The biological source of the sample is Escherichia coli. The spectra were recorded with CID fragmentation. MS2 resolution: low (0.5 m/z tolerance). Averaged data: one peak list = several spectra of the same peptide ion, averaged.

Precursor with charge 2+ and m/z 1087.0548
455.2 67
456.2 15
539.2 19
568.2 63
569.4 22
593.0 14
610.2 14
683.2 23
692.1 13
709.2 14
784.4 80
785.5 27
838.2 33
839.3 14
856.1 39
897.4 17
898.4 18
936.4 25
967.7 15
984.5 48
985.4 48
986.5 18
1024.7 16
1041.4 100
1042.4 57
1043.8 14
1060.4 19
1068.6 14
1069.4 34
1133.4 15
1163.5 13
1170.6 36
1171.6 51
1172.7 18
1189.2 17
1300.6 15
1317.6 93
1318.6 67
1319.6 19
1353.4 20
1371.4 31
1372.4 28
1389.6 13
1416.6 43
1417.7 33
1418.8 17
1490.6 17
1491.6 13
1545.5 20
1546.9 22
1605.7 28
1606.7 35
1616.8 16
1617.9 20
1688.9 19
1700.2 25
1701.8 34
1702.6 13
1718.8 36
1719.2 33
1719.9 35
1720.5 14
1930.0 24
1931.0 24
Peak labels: 455.2 = y4, 456.2 = y4+i, 539.2 = b6-H2O, 568.2 = y5, 610.2 = b7-H2O, 683.2 = y6, 784.4 = y7, 785.5 = y7+i, 897.4 = y8, 984.5 = y9, 1041.4 = y10, 1042.4 = y10+i, 1170.6 = y11, 1171.6 = b12-H2O, 1172.7 = b12-H2O+i, 1300.6 = y12-NH3, 1317.6 = y12, 1318.6 = y12+i, 1389.6 = b14, 1416.6 = y13, 1417.7 = y13+i, 1490.6 = b15, 1491.6 = b15+i, 1605.7 = b16, 1606.7 = b16+i, 1616.8 = y15, 1718.8 = b17, 1930.0 = b19, 1931.0 = b19+i
Interpretation: ESVGLAAEVFEGSITDLPNPK
Conf.: 99%
Other candidates: -
Matched intensity: 59%
Bonds covered: 12 of 20
Source protein: Dihydrolipoyl dehydrogenase (lpdA, P0A9P0)
Residues the ladder does not order: E1-A6, A7-E8, P18-N19, P20-K21